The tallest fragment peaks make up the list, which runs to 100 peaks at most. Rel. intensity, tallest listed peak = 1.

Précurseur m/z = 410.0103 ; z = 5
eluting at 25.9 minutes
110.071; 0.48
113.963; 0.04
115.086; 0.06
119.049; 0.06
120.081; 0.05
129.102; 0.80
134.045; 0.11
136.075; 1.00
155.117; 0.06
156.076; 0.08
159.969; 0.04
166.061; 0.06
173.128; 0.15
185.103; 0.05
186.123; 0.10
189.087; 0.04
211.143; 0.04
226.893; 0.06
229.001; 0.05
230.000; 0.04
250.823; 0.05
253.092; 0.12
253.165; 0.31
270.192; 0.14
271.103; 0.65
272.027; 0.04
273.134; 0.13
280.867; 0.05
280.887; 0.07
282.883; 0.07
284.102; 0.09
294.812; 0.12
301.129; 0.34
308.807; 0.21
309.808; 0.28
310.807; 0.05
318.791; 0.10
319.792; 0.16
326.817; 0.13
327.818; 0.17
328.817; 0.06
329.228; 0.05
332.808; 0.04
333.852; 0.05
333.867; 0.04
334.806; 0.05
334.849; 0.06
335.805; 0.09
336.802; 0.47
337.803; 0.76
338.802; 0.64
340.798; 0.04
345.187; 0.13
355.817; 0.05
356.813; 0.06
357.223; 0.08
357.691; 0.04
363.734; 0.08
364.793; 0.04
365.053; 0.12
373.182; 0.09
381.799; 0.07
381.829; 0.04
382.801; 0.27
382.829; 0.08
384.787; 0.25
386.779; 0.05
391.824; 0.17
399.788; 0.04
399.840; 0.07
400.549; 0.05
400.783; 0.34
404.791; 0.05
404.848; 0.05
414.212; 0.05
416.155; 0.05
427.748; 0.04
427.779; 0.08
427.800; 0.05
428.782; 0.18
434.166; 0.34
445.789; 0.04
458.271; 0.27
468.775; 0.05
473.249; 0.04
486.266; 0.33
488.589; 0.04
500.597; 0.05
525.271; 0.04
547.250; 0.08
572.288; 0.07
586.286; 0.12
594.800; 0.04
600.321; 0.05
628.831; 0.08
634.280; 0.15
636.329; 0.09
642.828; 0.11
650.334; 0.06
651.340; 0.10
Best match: IRSEYKRMYGKSLYHD - 0.99
Calculated monoisotopic mass: 2045.0153 Da | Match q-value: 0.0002 | Protein match: Annexin A11 (ANXA11, P50995) | Order not shown by the fragments: I1-R2, Y5-G10
Peak assignments: 110.071 [imm. H] | 134.045 [y_1] | 136.075 [imm. Y] | 253.092 [y_2-H2O] | 253.165 [b_2-NH3] | 270.192 [b_2] | 271.103 [y_2] | 329.228 [a_3] | 357.223 [b_3] | 373.182 [y_6-NH3^2] | 414.212 [int(LYH)] | 416.155 [y_3-H2O] | 434.166 [y_3] | 458.271 [a_4] | 486.266 [b_4] | 500.597 [b_12^3] | 547.250 [y_4] | 634.280 [y_5] | 642.828 [b_10^2]

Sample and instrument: The specimen is from Homo sapiens. Recorded for this sample: material: tumor tissue; clinical group: clear cell renal cell carcinoma; extract: HLA class II peptides (Tü39 and L243 immunoprecipitation). The peptides were not produced by a protease digestion step. The measurements used LTQ Orbitrap as the mass spectrometer and HCD for fragmentation.